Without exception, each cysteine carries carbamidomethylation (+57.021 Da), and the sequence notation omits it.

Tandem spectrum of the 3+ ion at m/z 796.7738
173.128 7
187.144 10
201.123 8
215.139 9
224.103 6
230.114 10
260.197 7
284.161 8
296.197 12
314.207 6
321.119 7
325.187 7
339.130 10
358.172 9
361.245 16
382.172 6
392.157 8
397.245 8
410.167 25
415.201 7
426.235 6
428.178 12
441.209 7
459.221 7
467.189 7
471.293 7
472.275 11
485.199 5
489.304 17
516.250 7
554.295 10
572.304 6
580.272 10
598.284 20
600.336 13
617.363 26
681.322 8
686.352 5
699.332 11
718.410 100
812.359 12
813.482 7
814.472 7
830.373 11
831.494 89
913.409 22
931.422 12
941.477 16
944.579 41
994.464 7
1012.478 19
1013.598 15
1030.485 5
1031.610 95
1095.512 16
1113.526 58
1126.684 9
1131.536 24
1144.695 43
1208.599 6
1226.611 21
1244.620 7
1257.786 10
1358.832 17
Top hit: DGPSAGITMTVTLLSLLTQQTIK
Match confidence: 0.99
PTMs: none; Formula: C104H182N26O35S; Precursor mass error: +0.6 ppm; Matched intensity: 87%; From protein: Lon protease (lon, A0A0B7GSF2); Precursor neutral mass: 2387.300 Da; Order not fixed by the main ion series: D1-A5, I22-K23
Peak annotations: int. TV-CO 173.128 | int. IT-CO 187.144 | int. TV 201.123 | int. IT 215.139 | int. TQ 230.114 | y(2)+ 260.197 | int. VTL-H2O 296.197 | int. VTL 314.207 | b(4)-H2O+ 339.130 | int. TQQ 358.172 | y(3)+ 361.245 | b(5)-H2O+ 410.167 | int. PSAGI 426.235 | b(5)+ 428.178 | int. TQQT 459.221 | b(6)-H2O+ 467.189 | y(4)-H2O+ 471.293 | y(4)-NH3+ 472.275 | b(6)+ 485.199 | y(4)+ 489.304 | b(7)-H2O+ 580.272 | b(7)+ 598.284 | y(5)-NH3+ 600.336 | y(5)+ 617.363 | b(8)-H2O+ 681.322 | b(8)+ 699.332 | y(6)+ 718.410 | b(9)-H2O+ 812.359 | y(7)-H2O+ 813.482 | y(7)-NH3+ 814.472 | b(9)+ 830.373 | y(7)+ 831.494 | b(10)-H2O+ 913.409 | b(10)+ 931.422 | y(8)+ 944.579 | b(11)-H2O+ 1012.478 | y(9)-H2O+ 1013.598 | b(11)+ 1030.485 | y(9)+ 1031.610 | b(12)-H2O+ 1113.526 | y(10)-H2O+ 1126.684 | b(12)+ 1131.536 | y(10)+ 1144.695 | b(13)-H2O+ 1226.611 | b(13)+ 1244.620 | y(11)+ 1257.786 | y(12)+ 1358.832

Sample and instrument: Sample conditions: organism: Treponema phagedenis; material: cell pellet. enzyme=trypsin. Spectra were acquired on Q Exactive.